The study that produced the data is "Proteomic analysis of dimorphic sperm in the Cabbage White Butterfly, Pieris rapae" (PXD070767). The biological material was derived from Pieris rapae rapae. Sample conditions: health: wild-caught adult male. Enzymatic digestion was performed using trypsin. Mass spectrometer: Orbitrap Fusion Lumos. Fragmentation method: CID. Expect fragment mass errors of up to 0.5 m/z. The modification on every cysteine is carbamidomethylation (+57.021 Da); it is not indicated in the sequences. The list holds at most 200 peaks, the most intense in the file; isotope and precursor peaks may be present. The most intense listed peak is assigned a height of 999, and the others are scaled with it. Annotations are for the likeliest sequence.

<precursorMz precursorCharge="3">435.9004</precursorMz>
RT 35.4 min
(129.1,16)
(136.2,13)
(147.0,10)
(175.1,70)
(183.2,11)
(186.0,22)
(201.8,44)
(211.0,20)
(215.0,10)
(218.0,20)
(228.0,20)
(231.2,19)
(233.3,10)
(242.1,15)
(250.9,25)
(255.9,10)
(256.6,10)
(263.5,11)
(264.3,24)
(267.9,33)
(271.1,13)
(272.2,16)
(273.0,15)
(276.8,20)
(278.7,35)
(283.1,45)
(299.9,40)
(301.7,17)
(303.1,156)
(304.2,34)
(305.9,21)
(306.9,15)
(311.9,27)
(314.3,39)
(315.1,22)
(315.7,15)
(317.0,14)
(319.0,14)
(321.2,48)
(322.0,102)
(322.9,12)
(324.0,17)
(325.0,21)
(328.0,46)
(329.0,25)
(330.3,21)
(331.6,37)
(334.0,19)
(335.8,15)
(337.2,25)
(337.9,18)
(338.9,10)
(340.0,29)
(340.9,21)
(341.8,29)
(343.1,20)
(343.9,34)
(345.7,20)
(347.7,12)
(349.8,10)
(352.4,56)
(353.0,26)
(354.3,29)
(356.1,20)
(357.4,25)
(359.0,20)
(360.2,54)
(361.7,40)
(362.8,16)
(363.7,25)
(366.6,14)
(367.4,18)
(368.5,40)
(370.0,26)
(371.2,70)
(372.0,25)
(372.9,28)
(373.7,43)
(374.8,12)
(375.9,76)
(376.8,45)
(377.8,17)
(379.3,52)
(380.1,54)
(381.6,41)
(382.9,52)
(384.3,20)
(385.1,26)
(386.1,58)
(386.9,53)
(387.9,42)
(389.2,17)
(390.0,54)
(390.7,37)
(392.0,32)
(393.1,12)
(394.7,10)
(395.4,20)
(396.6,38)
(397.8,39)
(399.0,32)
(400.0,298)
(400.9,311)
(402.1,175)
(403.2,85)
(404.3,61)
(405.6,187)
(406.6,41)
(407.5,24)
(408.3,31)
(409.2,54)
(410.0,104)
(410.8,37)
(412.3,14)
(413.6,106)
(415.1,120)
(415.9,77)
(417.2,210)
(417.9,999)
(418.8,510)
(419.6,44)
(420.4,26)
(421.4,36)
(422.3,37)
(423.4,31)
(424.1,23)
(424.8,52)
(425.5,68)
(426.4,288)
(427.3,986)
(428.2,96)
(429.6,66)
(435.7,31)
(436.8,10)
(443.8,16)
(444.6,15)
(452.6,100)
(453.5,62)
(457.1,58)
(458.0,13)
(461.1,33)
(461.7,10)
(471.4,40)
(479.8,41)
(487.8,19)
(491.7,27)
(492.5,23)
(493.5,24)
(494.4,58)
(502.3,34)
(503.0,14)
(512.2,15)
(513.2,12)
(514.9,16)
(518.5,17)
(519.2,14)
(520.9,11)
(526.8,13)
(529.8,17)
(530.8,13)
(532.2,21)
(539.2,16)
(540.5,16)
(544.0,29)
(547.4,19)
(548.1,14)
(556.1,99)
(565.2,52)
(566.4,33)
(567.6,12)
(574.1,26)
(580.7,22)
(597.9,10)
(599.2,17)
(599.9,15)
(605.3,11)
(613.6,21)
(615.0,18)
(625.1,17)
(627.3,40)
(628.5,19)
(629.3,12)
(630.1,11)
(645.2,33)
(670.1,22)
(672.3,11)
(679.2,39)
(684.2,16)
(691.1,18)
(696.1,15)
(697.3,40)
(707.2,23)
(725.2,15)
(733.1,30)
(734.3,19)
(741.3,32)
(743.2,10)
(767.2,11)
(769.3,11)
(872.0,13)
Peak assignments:
* 175.1 = y1 +R
* 303.1 = y2 +Q
* 402.1 = y3 +V
* 386.1 = b3 +KEQ
* 457.1 = b4 +A
* 556.1 = b5 +V
* 627.3 = b6 +A
* 741.3 = b7 +N
* 452.6 = b8^2 +Y
* 458.0 = b4+i
* 628.5 = b6+i
Candidate: KEQAVANYVQR
ID confidence: 0.99
Intensity explained: 8%
Backbone bonds with an ion: 8 of 10
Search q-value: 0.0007
Measured neutral mass: 1304.679 Da
Residues whose order the peaks leave open: K1-Q3